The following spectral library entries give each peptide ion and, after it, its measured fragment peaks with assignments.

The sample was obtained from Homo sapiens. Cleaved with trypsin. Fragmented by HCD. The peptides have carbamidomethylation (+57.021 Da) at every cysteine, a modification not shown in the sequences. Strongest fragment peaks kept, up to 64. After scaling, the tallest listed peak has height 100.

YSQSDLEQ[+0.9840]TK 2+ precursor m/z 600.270
(110.072, 14%)
(116.356, 2%)
(119.050, 7%)
(129.066, 3%)
(129.103, 17%) (y1-H2O)
(130.087, 3%) (y1-NH3)
(136.076, 100%) (imm(Y))
(147.113, 7%) (y1)
(171.078, 4%)
(175.120, 4%)
(178.086, 28%)
(178.379, 3%)
(192.111, 3%)
(199.073, 3%)
(208.283, 3%)
(216.099, 8%) (SQ internal)
(223.108, 31%) (a2)
(230.150, 5%) (y2-H2O)
(238.082, 6%)
(240.728, 3%)
(248.160, 32%) (y2)
(251.104, 9%) (b2)
(284.008, 4%)
(359.194, 20%) (y3-H2O)
(361.152, 6%) (b3-H2O)
(372.179, 5%) (LEQ[+0.9840] internal)
(373.352, 4%)
(377.204, 9%) (y3)
(388.784, 4%)
(409.186, 4%)
(442.595, 4%)
(452.067, 4%)
(496.999, 4%)
(506.248, 17%) (y4)
(556.228, 5%)
(619.331, 24%) (y5)
(734.360, 24%) (y6)
(745.296, 4%)
(789.309, 5%)
(821.390, 45%) (y7)
(932.432, 26%)
(949.458, 7%) (y8)
(983.435, 5%)
(1036.481, 20%) (y9)
(1084.157, 6%)
Reliability: 90%